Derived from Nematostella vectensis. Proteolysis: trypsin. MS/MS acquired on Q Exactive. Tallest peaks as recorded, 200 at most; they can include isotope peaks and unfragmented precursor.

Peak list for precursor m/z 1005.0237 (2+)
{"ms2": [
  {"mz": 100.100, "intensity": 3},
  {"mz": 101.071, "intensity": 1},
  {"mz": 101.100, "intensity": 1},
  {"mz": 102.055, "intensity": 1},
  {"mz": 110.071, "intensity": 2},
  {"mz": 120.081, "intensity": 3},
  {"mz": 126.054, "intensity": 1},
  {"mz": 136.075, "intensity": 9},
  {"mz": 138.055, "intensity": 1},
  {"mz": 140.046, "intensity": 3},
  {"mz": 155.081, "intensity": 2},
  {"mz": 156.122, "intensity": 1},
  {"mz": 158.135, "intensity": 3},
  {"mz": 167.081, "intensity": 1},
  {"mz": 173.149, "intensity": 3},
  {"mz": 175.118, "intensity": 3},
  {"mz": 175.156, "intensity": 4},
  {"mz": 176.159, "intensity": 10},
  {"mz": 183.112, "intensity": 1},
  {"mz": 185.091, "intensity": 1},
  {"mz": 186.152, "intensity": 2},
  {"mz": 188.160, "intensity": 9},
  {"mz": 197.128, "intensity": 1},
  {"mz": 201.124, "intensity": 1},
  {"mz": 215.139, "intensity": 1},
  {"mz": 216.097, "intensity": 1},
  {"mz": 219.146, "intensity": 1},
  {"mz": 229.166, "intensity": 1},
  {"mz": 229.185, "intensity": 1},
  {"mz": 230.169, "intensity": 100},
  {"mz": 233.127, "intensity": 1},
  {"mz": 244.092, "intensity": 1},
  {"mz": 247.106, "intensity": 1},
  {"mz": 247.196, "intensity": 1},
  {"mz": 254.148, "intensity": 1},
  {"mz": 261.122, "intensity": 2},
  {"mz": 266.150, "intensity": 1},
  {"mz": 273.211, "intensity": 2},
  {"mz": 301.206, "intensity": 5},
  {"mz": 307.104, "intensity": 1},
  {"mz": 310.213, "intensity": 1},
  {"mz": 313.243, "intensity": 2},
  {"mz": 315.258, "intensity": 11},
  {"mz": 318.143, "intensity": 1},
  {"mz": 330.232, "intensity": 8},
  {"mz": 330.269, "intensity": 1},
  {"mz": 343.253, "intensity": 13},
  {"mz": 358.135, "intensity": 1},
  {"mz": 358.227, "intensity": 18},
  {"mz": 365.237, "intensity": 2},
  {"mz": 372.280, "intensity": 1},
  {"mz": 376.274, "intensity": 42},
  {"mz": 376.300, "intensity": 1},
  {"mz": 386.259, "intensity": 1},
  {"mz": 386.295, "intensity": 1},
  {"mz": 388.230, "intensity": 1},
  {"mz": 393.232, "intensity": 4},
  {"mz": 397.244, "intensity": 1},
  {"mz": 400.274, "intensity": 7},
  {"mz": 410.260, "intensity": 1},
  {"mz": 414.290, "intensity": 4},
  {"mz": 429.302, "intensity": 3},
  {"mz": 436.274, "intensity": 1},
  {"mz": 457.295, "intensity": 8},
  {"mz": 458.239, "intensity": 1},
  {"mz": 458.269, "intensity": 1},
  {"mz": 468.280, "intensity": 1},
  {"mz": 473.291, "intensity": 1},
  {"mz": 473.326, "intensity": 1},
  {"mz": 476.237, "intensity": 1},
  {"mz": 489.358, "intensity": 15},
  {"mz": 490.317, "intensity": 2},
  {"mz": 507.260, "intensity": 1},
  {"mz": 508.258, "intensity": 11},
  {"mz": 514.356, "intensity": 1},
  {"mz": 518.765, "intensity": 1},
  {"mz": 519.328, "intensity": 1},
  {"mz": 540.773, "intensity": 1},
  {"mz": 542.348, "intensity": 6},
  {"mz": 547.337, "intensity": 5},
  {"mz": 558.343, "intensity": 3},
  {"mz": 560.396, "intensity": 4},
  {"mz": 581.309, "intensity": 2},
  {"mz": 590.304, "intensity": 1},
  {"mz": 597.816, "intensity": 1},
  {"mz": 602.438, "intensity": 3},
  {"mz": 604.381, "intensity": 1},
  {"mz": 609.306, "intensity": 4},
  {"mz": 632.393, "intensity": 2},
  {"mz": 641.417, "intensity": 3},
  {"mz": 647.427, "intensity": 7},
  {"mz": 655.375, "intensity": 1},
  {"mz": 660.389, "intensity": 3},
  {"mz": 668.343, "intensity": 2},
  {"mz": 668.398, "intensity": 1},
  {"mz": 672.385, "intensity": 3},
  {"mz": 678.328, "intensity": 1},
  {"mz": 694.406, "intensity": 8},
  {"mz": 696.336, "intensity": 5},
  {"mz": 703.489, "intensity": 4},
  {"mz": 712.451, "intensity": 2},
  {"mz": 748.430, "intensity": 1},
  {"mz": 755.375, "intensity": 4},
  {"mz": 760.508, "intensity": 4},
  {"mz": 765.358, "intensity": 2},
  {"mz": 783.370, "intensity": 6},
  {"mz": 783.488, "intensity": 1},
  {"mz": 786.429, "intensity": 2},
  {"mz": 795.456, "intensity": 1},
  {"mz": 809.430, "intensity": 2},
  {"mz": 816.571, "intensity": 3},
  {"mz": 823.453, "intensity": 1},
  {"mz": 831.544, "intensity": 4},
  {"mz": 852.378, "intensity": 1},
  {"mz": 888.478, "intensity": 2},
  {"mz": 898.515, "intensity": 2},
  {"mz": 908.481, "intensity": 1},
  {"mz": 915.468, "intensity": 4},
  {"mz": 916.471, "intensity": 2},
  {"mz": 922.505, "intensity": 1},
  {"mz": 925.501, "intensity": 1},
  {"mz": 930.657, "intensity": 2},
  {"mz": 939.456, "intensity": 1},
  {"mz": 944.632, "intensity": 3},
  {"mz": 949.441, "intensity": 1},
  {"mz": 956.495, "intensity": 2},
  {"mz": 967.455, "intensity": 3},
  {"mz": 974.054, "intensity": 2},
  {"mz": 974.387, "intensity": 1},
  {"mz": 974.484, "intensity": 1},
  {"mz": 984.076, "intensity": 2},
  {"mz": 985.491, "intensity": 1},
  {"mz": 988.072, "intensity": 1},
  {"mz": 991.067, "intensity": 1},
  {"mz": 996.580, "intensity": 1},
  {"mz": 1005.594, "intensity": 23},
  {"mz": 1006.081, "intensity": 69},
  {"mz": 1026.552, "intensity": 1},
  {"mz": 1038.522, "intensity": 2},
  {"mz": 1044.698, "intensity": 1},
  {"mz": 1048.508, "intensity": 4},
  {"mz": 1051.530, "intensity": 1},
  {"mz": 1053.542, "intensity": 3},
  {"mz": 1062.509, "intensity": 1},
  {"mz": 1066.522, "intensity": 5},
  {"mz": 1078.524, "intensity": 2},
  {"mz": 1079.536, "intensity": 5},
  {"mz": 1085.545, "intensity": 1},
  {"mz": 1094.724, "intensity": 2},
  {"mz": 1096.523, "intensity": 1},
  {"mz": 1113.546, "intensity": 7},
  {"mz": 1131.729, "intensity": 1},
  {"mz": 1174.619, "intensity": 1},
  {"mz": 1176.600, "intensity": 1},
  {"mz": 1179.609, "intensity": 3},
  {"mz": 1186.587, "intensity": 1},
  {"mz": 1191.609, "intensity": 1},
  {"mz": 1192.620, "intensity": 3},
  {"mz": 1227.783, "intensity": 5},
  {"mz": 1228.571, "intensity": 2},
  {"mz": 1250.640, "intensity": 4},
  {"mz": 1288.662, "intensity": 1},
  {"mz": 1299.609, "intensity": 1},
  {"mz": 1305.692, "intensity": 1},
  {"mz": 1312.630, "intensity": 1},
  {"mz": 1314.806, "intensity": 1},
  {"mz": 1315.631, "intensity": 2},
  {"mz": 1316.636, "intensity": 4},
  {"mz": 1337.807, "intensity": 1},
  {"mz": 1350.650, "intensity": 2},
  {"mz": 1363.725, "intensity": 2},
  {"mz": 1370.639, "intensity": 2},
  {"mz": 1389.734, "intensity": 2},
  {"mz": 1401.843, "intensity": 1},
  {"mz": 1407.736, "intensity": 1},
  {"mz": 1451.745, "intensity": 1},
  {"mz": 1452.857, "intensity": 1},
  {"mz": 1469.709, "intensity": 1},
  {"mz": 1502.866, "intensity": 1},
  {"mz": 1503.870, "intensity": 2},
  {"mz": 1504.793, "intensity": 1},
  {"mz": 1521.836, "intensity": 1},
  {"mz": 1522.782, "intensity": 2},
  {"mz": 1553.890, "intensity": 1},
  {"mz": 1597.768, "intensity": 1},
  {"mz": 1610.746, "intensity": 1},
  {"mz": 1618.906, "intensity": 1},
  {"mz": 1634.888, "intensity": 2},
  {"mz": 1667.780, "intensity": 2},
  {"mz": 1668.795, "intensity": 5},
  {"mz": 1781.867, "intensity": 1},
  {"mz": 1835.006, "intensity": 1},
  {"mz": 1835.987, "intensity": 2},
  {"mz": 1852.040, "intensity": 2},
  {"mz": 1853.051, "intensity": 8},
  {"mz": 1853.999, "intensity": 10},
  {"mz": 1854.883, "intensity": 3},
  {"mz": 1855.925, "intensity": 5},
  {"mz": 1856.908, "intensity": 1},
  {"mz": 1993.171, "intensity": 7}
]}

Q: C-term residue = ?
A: Lysine (K).

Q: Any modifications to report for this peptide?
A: Yes, record a TMT 6/10/11-plex tag on the N-terminus and a TMT 6/10/11-plex tag on K13.

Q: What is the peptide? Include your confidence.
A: [+229.1629]-IGPYYTEFDFGNK[+229.1629], probability 99%

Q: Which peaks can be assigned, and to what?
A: 102.06 (immonium E), 120.08 (immonium F), 136.08 (immonium Y), 230.17 (intact tag), 315.26 (a1+), 318.14 (internal-GPY), 343.25 (b1+), 372.28 (a2+), 376.27 (y1+), 400.27 (b2+), 473.29 (y2-NH3+), 490.32 (y2+), 547.34 (y3+), 632.39 (a4+), 660.39 (b4+), 694.41 (y4+), 795.46 (a5+), 809.43 (y5+), 823.45 (b5+), 956.50 (y6+), 1053.54 (b7+), 1085.55 (y7+), 1186.59 (y8+), 1315.63 (b9+)

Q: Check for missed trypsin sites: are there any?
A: Missed cleavages: none.

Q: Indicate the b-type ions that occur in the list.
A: b1, b2, b4, b5, b7 and b9.